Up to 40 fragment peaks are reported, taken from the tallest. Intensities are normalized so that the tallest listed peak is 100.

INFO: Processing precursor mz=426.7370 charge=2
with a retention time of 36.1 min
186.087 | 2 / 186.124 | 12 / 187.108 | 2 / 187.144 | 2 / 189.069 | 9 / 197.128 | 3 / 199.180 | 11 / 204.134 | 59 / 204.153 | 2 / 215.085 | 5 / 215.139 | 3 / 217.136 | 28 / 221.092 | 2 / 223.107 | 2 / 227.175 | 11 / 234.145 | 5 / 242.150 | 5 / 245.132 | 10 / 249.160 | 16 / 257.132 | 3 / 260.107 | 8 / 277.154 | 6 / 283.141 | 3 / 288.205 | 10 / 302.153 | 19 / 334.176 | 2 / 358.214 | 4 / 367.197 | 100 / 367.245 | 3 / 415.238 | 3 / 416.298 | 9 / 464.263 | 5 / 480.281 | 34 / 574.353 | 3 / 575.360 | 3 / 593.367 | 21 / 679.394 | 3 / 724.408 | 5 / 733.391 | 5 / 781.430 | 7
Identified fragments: 204.134 -> y2 +GK, 367.197 -> y3 +Y, 480.281 -> y4 +I, 593.367 -> y5 +I, 724.408 -> y6 +M, 781.430 -> y7 +G, 260.107 -> b3 +AGM, 186.124 -> y2-H2O, 187.108 -> y2-NH3, 189.069 -> int. GM, 199.180 -> int. II-CO, 217.136 -> int. MI-CO, 221.092 -> int. YG, 227.175 -> int. II, 245.132 -> int. MI, 249.160 -> int. IY-CO, 277.154 -> int. IY, 302.153 -> int. GMI, 334.176 -> int. IYG, 358.214 -> int. MII, 415.238 -> int. GMII
Top candidate: AGMIIYGK
Probability correct: 99%
Also possible: -
PTMs: none
Bonds covered: 6 of 7
Source protein: Leucine rich repeat protein (LMXM_28_1990, E9B018)
Position in protein: 632-639
Protein's organism: Leishmania mexicana
Neutral mass: 851.459 Da
Order not shown by the fragments: G7-K8

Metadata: Sample: Leishmania mexicana MHOM/GT/2001/U1103. Sample details: strain: MHOM/GT/2001/U1103 Cas9 T7; material: flagellar skeletons (axonemes) of promastigotes; genotype: parental (Cas9 T7); extract: detergent- and salt-insoluble flagellar skeleton fraction. Digestion: trypsin. Tandem mass spectra were obtained on Q Exactive by means of HCD fragmentation.